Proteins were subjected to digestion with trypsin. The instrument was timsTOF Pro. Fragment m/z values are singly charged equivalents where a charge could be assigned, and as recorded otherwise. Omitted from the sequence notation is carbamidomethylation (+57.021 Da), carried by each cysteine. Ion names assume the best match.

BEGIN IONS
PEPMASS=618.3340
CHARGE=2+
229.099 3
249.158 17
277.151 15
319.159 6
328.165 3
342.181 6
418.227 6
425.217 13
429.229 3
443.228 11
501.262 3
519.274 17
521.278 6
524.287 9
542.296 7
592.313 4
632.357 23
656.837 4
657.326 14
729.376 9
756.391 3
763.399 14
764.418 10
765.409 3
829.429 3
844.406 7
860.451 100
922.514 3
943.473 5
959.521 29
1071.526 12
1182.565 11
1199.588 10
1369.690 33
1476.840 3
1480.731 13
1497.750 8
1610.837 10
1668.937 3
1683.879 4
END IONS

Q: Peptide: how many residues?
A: 11 residues.

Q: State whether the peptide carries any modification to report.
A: No reportable modification.

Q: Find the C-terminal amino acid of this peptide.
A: That is lysine (K).

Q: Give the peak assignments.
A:
m/z 319.159: y3+
m/z 418.227: y4+
m/z 519.274: y5+
m/z 632.357: y6+
m/z 763.399: y7+
m/z 860.451: y8+
m/z 959.521: y9+
m/z 277.151: b2+
m/z 501.262: y5-H2O+
m/z 249.158: a2+
m/z 229.099: internal-PM
m/z 328.165: internal-VPM
m/z 342.181: internal-PMI
m/z 429.229: internal-ITVD
m/z 443.228: internal-PMIT
m/z 542.296: internal-PMITV
m/z 657.326: internal-PMITVD

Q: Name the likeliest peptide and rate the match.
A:
- YIVPMITVDGK 99%

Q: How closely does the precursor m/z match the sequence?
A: By calculation the m/z is 618.3388, which means an error of -7.8 ppm.

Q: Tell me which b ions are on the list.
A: b2.